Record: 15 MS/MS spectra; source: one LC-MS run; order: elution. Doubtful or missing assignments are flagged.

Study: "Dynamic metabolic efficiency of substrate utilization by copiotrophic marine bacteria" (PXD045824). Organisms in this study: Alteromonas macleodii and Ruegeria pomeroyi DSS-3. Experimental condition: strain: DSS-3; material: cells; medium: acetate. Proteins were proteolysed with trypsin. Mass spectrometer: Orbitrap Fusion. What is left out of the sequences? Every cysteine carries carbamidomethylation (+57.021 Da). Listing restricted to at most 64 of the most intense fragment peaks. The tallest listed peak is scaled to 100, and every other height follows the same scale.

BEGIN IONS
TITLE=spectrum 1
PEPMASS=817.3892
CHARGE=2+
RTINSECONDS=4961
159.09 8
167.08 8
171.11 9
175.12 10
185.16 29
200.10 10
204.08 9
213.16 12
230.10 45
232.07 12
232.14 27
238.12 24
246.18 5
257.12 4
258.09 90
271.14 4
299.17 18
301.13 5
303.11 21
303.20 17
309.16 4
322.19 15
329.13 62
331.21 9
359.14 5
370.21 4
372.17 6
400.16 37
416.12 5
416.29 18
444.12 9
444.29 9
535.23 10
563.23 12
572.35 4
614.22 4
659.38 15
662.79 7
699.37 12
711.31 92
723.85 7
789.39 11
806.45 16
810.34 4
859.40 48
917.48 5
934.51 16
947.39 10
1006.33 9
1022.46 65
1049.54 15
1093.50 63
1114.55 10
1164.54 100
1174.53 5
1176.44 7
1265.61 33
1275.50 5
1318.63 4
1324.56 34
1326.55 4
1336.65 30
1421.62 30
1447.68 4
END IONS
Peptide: VLPCAAYCN(-nh3)GELGVK
Confidence: medium
Matched peaks: 171.11 [internal-LG] | 185.16 [a2] | 204.08 [internal-CA-CO] | 213.16 [b2] | 230.10 [internal-PC-CO] | 232.07 [internal-CA] | 246.18 [y2] | 258.09 [internal-PC] | 303.11 [internal-CAA] | 303.20 [y3] | 329.13 [internal-PCA] | 400.16 [internal-PCAA] | 416.29 [y4] | 444.12 [internal-CN(-nh3)GE] | 563.23 [internal-PCAAY] | 662.79 [y12^2+] | 699.37 [y7] | 711.31 [y13^2+] | 859.40 [y8] | 1022.46 [y9] | 1093.50 [y10] | 1164.54 [y11] | 1324.56 [y12] | 1421.62 [y13]

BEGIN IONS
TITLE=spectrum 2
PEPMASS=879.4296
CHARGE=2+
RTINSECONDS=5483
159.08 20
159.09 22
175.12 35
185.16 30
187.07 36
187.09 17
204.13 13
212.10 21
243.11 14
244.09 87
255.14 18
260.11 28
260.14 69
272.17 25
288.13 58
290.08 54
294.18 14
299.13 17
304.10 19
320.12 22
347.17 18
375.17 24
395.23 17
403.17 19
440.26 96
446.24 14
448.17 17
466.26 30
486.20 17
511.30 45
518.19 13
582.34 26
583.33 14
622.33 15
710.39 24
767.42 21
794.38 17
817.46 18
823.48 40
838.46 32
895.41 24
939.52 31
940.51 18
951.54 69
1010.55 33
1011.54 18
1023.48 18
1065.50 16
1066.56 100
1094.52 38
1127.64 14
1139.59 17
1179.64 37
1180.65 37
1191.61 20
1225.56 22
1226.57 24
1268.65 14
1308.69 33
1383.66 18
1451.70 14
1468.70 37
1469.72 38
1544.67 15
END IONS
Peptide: TWCEIDGALQAAPAPR with an M+2 precursor
Confidence: high
Source protein: CAIB/BAIF family protein (SPO3647, Q5LMB6)
Matched peaks: 159.09 [imm W] | 175.12 [y1] | 244.09 [internal-DGA] | 255.14 [y2-NH3] | 260.14 [a2] | 272.17 [y2] | 288.13 [b2] | 290.08 [internal-CE] | 403.17 [internal-CEI] | 440.26 [y4] | 448.17 [b3] | 511.30 [y5] | 518.19 [internal-CEID] | 582.34 [y6] | 710.39 [y7] | 823.48 [y8] | 951.54 [y10] | 1066.56 [y11] | 1179.64 [y12] | 1180.65 [y12 isotope] | 1308.69 [y13] | 1451.70 [y14-NH3] | 1468.70 [y14] | 1469.72 [y14 isotope]

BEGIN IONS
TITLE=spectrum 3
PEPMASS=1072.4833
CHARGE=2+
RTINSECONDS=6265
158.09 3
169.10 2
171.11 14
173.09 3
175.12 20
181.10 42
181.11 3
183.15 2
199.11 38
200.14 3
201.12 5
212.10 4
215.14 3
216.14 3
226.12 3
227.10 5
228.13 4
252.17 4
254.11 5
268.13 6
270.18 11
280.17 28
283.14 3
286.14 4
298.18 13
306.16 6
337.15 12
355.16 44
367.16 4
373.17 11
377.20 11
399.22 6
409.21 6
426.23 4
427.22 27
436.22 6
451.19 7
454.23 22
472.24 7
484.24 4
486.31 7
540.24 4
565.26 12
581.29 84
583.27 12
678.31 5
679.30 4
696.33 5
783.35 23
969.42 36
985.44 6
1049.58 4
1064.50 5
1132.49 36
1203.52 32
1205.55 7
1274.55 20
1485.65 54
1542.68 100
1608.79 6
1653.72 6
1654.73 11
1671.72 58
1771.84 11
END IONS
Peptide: SSPTVEGPNAAYWSDGFAMR with an M+1 precursor
Confidence: high
Source protein: Amino acid deaminase, putative (SPO0428, Q5LWB4)
Matched peaks: 158.09 [y1-NH3] | 171.11 [internal-PT-CO] | 175.12 [y1] | 181.10 [internal-PT-H2O] | 199.11 [internal-PT] | 201.12 [internal-TV] | 212.10 [internal-PN] | 254.11 [b3-H2O] | 268.13 [internal-SPT-H2O] | 280.17 [internal-PTV-H2O] | 283.14 [internal-PNA] | 286.14 [internal-SPT] | 298.18 [internal-PTV] | 306.16 [y2] | 355.16 [b4-H2O] | 373.17 [b4] | 377.20 [y3] | 427.22 [internal-PTVE] | 454.23 [b5-H2O] | 472.24 [b5] | 484.24 [internal-PTVEG] | 581.29 [y5] | 583.27 [b6-H2O] | 783.35 [y7] | 969.42 [y8] | 1132.49 [y9] | 1203.52 [y10] | 1485.65 [y13] | 1542.68 [y14] | 1653.72 [y15-H2O] | 1654.73 [y15-H2O isotope] | 1671.72 [y15]

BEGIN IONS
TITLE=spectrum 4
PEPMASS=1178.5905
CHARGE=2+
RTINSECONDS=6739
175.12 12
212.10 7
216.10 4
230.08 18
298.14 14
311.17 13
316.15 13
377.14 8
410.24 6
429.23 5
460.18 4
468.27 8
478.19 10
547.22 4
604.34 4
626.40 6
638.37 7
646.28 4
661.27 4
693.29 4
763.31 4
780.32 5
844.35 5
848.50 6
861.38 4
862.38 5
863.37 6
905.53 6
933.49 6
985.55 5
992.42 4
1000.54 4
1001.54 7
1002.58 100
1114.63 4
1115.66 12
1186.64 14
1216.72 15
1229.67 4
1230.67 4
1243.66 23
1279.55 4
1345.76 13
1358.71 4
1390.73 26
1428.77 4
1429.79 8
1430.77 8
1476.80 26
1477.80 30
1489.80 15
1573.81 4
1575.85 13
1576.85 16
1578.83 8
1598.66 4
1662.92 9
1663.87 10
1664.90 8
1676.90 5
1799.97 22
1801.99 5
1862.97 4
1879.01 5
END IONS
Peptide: DNFTSQSVMETLPGPLGIGHVR with an M+1 precursor
Confidence: high
Source protein: Amidophosphoribosyltransferase (purF, Q5LQ19)
Matched peaks: 175.12 [y1] | 216.10 [internal-SQ] | 230.08 [b2] | 377.14 [b3] | 460.18 [b4-H2O] | 468.27 [y4] | 478.19 [b4] | 547.22 [b5-H2O] | 638.37 [y6] | 693.29 [b6] | 780.32 [b7] | 848.50 [y8] | 861.38 [b8-H2O] | 862.38 [b8-H2O isotope] | 905.53 [y9] | 985.55 [y10-NH3] | 992.42 [b9-H2O] | 1002.58 [y10] | 1115.66 [y11] | 1216.72 [y12] | 1345.76 [y13] | 1476.80 [y14] | 1477.80 [y14 isotope] | 1575.85 [y15] | 1576.85 [y15 isotope]

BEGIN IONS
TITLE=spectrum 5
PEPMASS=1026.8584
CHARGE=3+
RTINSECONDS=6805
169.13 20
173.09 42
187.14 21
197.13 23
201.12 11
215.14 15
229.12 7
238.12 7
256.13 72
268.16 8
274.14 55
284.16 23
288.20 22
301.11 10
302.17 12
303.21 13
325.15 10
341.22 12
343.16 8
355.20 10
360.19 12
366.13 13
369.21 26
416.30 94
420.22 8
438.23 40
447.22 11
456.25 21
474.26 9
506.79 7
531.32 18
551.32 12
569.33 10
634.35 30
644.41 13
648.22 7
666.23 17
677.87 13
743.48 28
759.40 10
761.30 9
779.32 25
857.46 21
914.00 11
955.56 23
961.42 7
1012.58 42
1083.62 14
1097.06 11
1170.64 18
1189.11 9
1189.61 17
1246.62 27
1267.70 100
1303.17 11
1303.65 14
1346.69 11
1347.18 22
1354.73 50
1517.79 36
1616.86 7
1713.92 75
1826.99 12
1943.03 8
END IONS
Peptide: TATLSLN(deam)GQSYDLPVYSPSAGPDVIDIRK
Confidence: low
Next best: TATLSLNGQ(deam)SYDLPVYSPSAGPDVIDIRK (very low)
Too few site-determining ions to place the modification firmly.
Matched peaks (top candidate): 169.13 [internal-PV-CO] | 173.09 [b2] | 187.14 [internal-TL-CO] | 197.13 [internal-PV] | 201.12 [internal-LS] | 215.14 [internal-TL] | 229.12 [internal-LN(deam)] | 256.13 [b3-H2O] | 274.14 [b3] | 284.16 [internal-TLS-H2O] | 301.11 [internal-N(deam)GQ] | 302.17 [internal-TLS] | 303.21 [y2] | 343.16 [internal-SPSA] | 360.19 [internal-PVY] | 366.13 [internal-SYD] | 369.21 [b4-H2O] | 416.30 [y3] | 447.22 [internal-PVYS] | 456.25 [b5-H2O] | 474.26 [b5] | 506.79 [y9^2+] | 531.32 [y4] | 569.33 [b6-H2O] | 634.35 [y12^2+] | 644.41 [y5] | 677.87 [y13^2+] | 743.48 [y6] | 857.46 [y16^2+] | 914.00 [y17^2+] | 955.56 [y8] | 1012.58 [y9] | 1083.62 [y10] | 1170.64 [y11] | 1189.11 [y22^2+] | 1189.61 [y22^2+ isotope] | 1246.62 [y23^2+] | 1267.70 [y12] | 1303.17 [y24^2+] | 1346.69 [y25^2+] | 1354.73 [y13] | 1517.79 [y14] | 1616.86 [y15] | 1713.92 [y16] | 1826.99 [y17]

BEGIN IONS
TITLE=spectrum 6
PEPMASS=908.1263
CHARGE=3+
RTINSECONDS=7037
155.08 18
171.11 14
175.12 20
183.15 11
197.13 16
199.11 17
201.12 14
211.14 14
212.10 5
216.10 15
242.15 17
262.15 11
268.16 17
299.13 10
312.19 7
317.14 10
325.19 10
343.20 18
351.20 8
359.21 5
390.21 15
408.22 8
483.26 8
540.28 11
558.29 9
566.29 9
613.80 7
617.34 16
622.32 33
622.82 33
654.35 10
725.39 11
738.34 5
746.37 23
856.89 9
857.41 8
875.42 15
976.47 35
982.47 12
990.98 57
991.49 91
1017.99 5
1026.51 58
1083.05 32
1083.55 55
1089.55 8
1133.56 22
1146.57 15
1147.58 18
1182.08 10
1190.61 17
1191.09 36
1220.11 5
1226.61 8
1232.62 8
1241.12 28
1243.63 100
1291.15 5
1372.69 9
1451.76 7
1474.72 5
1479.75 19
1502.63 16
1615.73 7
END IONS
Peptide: AAVTNTLAPLFAGTEPGLTEENIQSR plus a sodium ion in place of a proton (+21.982 Da), site not determined
Confidence: fairly high
Source protein: Glutamine-dependent NAD(+) synthetase (nadE, Q5LWB6)
Matched peaks: 155.08 [internal-PG] | 171.11 [internal-AV] | 175.12 [y1] | 183.15 [internal-PL-CO] | 201.12 [internal-VT] | 211.14 [internal-PL] | 216.10 [internal-TN] | 242.15 [b3] | 262.15 [y2] | 268.16 [internal-PGL] | 299.13 [internal-TNT-H2O] | 317.14 [internal-TNT] | 325.19 [b4-H2O] | 343.20 [b4] | 390.21 [y3] | 540.28 [b6-H2O] | 558.29 [b6] | 613.80 [y11-NH3^2+] | 617.34 [y5] | 622.32 [y11^2+] | 622.82 [y11^2+ isotope] | 654.35 [b7-NH3] | 725.39 [b8-NH3] | 746.37 [y6] | 857.41 [y7-H2O] | 875.42 [y7] | 976.47 [y8] | 982.47 [y18-NH3^2+] | 990.98 [y18^2+] | 991.49 [y18^2+ isotope] | 1017.99 [y19-NH3^2+] | 1026.51 [y19^2+] | 1083.05 [y20^2+] | 1083.55 [y20^2+ isotope] | 1089.55 [y9] | 1133.56 [y21^2+] | 1146.57 [y10] | 1147.58 [y10 isotope] | 1182.08 [y22-NH3^2+] | 1226.61 [y11-NH3] | 1232.62 [y23-NH3^2+] | 1241.12 [y23^2+] | 1243.63 [y11] | 1451.76 [a15] | 1479.75 [b15]

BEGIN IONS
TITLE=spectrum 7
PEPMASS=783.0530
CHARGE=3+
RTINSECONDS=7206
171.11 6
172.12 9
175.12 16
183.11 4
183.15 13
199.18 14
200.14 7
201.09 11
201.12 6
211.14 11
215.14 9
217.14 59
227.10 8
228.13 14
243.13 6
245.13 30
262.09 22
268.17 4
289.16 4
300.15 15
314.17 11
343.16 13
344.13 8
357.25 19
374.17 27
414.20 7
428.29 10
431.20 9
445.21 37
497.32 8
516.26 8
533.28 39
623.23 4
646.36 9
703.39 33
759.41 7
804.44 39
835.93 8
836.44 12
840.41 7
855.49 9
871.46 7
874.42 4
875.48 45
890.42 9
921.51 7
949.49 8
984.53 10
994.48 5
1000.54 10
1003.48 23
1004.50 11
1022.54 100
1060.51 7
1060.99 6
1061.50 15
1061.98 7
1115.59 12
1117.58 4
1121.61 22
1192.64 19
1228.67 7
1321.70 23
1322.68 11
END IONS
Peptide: TCLTEAPMDVIGHSFGATVALR with an M+1 precursor
Confidence: medium
Matched peaks: 175.12 [y1] | 262.09 [b2] | 835.93 [y16^2+] | 871.46 [y17^2+] | 921.51 [y9] | 994.48 [b19^2+] | 1115.59 [y11] | 1228.67 [y12]

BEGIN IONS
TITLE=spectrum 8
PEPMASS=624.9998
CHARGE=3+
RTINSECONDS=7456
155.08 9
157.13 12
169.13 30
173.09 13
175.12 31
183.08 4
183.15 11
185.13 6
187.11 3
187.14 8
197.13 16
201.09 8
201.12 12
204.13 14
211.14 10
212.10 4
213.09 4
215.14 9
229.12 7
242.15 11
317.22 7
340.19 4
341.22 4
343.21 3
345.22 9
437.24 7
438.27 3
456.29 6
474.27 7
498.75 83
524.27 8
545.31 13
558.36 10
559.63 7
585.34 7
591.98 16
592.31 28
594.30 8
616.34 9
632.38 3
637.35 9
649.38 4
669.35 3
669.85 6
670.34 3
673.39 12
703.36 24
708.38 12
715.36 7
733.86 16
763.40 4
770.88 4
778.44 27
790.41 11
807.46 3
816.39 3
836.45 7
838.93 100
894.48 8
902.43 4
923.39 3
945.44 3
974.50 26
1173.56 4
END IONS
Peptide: VPPIEILDPNFAAEVAR plus a sodium ion in place of a proton (+21.982 Da), site not determined
Confidence: fairly high
Source protein: type I site-specific deoxyribonuclease (hsdR, Q5LPW4)
Matched peaks: 169.13 [a2] | 175.12 [y1] | 197.13 [b2] | 340.19 [internal-PIE] | 345.22 [y3] | 437.24 [internal-PPIE] | 474.27 [y4] | 545.31 [y5] | 559.63 [y15^3+] | 591.98 [y16^3+] | 592.31 [y16^3+ isotope] | 616.34 [y6] | 669.35 [y12^2+] | 703.36 [internal-PIEILD(na)] | 733.86 [y13^2+] | 790.41 [y14^2+] | 838.93 [y15^2+] | 974.50 [y9]

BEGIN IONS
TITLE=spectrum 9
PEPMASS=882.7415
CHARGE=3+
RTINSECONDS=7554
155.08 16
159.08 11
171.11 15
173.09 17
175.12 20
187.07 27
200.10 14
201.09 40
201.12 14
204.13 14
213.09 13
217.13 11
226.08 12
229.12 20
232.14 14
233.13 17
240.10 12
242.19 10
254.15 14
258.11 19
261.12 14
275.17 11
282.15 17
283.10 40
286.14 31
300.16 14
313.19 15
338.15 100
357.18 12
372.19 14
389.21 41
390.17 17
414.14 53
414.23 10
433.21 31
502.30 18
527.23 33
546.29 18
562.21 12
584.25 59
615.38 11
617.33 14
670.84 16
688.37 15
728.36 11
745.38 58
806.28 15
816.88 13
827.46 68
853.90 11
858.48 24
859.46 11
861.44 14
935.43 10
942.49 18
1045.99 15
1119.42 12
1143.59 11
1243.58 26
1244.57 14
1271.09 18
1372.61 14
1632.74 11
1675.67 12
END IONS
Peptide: EAVEQYGSSDSGASLGDILGAALKGDN with a sodium ion in place of a proton (+21.982 Da) (unlocalised)
Confidence: low
Matched peaks: 173.09 [a2] | 200.10 [internal-GAA] | 201.09 [b2] | 282.15 [b3-H2O] | 286.14 [internal-LGD] | 300.16 [b3] | 313.19 [internal-LGAA] | 357.18 [internal-VEQ] | 414.23 [internal-LKGD] | 433.21 [y4] | 546.29 [y5] | 617.33 [y6] | 688.37 [y7] | 728.36 [y8-NH3] | 745.38 [y8] | 858.48 [y9] | 1143.59 [y12] | 1675.67 [b17]

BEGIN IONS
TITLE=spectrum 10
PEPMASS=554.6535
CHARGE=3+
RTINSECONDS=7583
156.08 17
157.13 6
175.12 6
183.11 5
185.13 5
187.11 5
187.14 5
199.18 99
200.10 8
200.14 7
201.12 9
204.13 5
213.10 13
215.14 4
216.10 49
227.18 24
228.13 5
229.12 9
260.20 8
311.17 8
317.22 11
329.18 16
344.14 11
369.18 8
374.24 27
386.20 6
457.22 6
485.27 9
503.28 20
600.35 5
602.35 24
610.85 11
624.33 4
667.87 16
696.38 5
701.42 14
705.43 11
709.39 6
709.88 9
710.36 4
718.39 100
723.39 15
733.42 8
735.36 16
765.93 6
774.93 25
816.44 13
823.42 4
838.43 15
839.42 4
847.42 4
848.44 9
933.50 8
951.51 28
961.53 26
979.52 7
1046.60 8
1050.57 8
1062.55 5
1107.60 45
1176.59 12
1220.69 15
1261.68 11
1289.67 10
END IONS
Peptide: IITNLGVLDVVEGGLK, carrying a sodium ion in place of a proton (+21.982 Da) at an undetermined site
Confidence: fairly high
Source protein: 3-oxoadipate CoA-succinyl transferase, beta subunit (dxnH, Q5LNX0)
Matched peaks: 187.14 [internal-IT-CO] | 199.18 [a2] | 200.14 [internal-NL-CO] | 201.12 [internal-VE-CO] | 215.14 [internal-IT] | 216.10 [internal-TN] | 227.18 [b2] | 228.13 [internal-NL] | 229.12 [internal-VE] | 260.20 [y2] | 311.17 [internal-ITN-H2O] | 317.22 [y3] | 329.18 [internal-ITN] | 374.24 [y4] | 386.20 [internal-TNLG] | 485.27 [y5-H2O] | 503.28 [y5] | 602.35 [y6] | 610.85 [y12^2+] | 667.87 [y13^2+] | 701.42 [y7] | 709.39 [y14-H2O^2+] | 709.88 [y14-NH3^2+] | 718.39 [y14^2+] | 765.93 [y15-H2O^2+] | 774.93 [y15^2+] | 838.43 [y8] | 933.50 [y9-H2O] | 951.51 [y9] | 961.53 [b9] | 1107.60 [y11] | 1220.69 [y12]

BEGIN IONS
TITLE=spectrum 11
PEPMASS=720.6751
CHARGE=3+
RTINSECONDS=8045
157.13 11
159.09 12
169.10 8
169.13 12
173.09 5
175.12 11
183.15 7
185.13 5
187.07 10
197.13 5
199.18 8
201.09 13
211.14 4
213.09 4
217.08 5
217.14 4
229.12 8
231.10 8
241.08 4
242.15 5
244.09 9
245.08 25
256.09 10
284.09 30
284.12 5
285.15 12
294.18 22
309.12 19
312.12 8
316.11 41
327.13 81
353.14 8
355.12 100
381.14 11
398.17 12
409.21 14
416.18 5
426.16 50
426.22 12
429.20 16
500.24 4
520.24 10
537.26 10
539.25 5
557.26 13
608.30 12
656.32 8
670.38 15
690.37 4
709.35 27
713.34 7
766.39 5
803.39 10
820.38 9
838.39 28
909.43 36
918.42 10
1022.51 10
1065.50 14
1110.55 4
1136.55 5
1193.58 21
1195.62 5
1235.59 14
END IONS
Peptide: ADD(-h2o)AAIDEALGNLAETAQDFK
Confidence: medium
Next best: AD(-h2o)DAAIDEALGNLAETAQDFK (very low)
Too few site-determining ions to place the modification firmly.
Source protein: Trigger factor (tig, Q5LR43)
Matched peaks (top candidate): 157.13 [internal-AI-CO] | 173.09 [internal-TA] | 185.13 [internal-AI] | 187.07 [b2] | 201.09 [internal-EA] | 213.09 [internal-ET-H2O] | 217.08 [internal-DE-CO] | 229.12 [internal-ID] | 231.10 [internal-ET] | 242.15 [internal-ALG] | 244.09 [internal-QD] | 245.08 [internal-DE] | 256.09 [a3] | 284.09 [b3] | 285.15 [internal-LGN] | 294.18 [y2] | 316.11 [internal-DEA] | 327.13 [a4] | 355.12 [b4] | 398.17 [a5] | 409.21 [y3] | 416.18 [internal-TAQD] | 426.16 [b5] | 429.20 [internal-AIDE] | 520.24 [y4-NH3] | 537.26 [y4] | 539.25 [b6] | 608.30 [y5] | 709.35 [y6] | 820.38 [y7-H2O] | 838.39 [y7] | 909.43 [y8] | 1022.51 [y9] | 1136.55 [y10] | 1193.58 [y11]

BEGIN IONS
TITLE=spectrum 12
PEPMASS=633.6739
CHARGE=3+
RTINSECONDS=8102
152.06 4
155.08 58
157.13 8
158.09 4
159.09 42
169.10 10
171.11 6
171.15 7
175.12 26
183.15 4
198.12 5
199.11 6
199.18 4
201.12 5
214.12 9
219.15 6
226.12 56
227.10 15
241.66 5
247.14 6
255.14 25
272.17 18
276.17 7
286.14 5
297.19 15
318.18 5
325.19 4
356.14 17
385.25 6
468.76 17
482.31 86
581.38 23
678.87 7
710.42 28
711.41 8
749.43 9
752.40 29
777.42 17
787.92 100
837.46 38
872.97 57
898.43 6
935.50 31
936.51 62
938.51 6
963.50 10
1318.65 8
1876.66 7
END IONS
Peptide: no reliable match

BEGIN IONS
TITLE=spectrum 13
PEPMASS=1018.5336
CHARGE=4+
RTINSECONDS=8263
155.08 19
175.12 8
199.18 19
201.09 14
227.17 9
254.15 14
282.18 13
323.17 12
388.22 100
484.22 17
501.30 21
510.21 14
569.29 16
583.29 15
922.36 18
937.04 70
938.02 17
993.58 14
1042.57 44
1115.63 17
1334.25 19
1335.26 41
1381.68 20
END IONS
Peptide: MANFDDLDPLAAEPGVSVEIIPAGRPLPGDADLVLLPGSK with an M+1 precursor
Confidence: low
Matched peaks: 155.08 [internal-PG] | 199.18 [internal-II-CO] | 201.09 [internal-AE] | 227.17 [internal-II] | 254.15 [internal-PGV] | 282.18 [internal-PLA] | 388.22 [y4] | 501.30 [y5] | 569.29 [internal-PGVSVE] | 922.36 [b8] | 937.04 [y19^2+] | 993.58 [y20^2+] | 1334.25 [y27^2+]

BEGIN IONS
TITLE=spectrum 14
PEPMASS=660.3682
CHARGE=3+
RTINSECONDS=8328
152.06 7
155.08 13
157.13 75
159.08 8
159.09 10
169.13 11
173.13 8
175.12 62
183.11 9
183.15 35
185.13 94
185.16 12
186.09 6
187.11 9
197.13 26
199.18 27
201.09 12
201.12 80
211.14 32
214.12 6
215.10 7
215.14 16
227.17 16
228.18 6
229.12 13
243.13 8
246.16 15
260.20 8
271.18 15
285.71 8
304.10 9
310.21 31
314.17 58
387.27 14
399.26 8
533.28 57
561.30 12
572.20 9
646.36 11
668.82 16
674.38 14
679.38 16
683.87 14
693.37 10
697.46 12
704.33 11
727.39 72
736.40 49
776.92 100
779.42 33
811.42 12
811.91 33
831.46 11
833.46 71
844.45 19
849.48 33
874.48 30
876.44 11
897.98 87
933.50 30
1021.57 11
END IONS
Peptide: LAEIVSPVIADLGYELVR plus a sodium ion in place of a proton (+21.982 Da), site not determined
Confidence: fairly high
Source protein: Ribosome maturation factor RimP (rimP, Q5LWL1)
Matched peaks: 157.13 [a2] | 169.13 [internal-PV-CO] | 175.12 [y1] | 185.13 [b2] | 187.11 [internal-VS] | 197.13 [internal-PV] | 201.09 [internal-AE] | 215.14 [internal-EI-CO] | 243.13 [internal-EI] | 310.21 [internal-PVI] | 314.17 [b3] | 387.27 [y3] | 679.38 [y5] | 683.87 [y12^2+] | 727.39 [y13^2+] | 736.40 [y6] | 776.92 [y14^2+] | 831.46 [y7-H2O] | 833.46 [y15^2+] | 849.48 [y7] | 897.98 [y16^2+] | 933.50 [y17^2+]

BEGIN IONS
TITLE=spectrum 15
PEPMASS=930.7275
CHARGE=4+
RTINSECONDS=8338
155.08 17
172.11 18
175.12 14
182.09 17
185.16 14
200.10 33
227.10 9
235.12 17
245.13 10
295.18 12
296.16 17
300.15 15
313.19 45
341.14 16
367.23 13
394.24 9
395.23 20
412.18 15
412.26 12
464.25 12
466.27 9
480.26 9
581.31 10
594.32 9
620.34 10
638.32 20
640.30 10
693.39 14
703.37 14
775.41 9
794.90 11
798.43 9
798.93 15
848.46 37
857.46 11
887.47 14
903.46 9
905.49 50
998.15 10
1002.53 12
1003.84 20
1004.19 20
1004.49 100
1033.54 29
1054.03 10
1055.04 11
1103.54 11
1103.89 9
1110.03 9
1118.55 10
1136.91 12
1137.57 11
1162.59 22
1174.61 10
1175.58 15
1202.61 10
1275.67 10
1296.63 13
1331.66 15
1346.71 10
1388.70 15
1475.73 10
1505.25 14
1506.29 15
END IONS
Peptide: QALVAEVPHLAQIDQVPENAVEALEQGPLGTASFR + a sodium ion in place of a proton (+21.982 Da) (site open)
Confidence: fairly high
Source protein: NADH-quinone oxidoreductase (nuoG, Q5LPS5)
Matched peaks: 155.08 [internal-GP] | 172.11 [a2] | 175.12 [y1] | 182.09 [b2-H2O] | 200.10 [b2] | 235.12 [internal-PH] | 295.18 [b3-H2O] | 296.16 [b3-NH3] | 300.15 [internal-VAE] | 313.19 [b3] | 394.24 [b4-H2O] | 395.23 [b4-NH3] | 412.18 [internal-EQGP] | 412.26 [b4] | 464.25 [b9-H2O^2+] | 466.27 [b5-NH3] | 480.26 [y4] | 581.31 [y5] | 594.32 [b6-H2O] | 620.34 [b12-H2O^2+] | 638.32 [y6] | 693.39 [b7-H2O] | 798.43 [b15-H2O^2+] | 798.93 [b15-NH3^2+] | 848.46 [y8] | 887.47 [y9-H2O] | 905.49 [y9] | 1003.84 [y28^3+] | 1004.49 [y19^2+] | 1033.54 [y10] | 1054.03 [y20^2+] | 1103.54 [y31^3+] | 1162.59 [y11] | 1175.58 [y22^2+] | 1275.67 [y12] | 1331.66 [y25^2+] | 1346.71 [y13] | 1475.73 [y14] | 1505.25 [y28^2+]